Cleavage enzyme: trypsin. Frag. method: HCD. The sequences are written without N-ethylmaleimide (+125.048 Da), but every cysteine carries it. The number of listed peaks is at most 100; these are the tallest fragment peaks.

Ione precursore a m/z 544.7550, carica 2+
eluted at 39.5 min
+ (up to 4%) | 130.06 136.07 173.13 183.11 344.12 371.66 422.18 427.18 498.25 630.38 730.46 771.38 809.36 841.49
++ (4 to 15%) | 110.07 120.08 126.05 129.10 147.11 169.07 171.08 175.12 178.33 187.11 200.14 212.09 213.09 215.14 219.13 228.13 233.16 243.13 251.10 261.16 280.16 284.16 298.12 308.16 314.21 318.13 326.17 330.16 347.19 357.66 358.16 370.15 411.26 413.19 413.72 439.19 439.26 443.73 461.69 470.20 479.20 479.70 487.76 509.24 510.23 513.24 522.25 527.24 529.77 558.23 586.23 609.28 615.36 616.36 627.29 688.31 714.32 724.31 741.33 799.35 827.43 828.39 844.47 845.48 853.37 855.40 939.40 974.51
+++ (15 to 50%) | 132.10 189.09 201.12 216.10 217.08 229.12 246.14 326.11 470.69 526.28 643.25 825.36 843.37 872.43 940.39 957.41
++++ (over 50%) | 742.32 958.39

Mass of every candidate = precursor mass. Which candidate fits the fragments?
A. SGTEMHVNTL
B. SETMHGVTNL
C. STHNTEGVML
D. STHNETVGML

B (SETMHGVTNL).

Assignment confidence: secure
Fragment matches: Imm-H 110.07, y1 132.10, int VT-CO 173.13, int VT-H2O 183.11, a2 189.09, int VT 201.12, int TN 216.10, b2 217.08, y2-H2O 228.13, y2-NH3 229.12, y2 246.14, b3 318.13, y3-NH3 330.16, y3 347.19, int TMH 370.15, b7++ 371.66, b8-H2O++ 413.19, b8++ 422.18, int TMHG 427.18, b9-H2O++ 470.20, b9-NH3++ 470.69, b9++ 479.20, a5 558.23, b5 586.23, b6 643.25, a7 714.32, b7-H2O 724.31, b7 742.32, y7 771.38, b8-H2O 825.36, b8 843.37, y8-NH3 855.40, y8 872.43, b9-H2O 939.40, b9-NH3 940.39, b9 957.41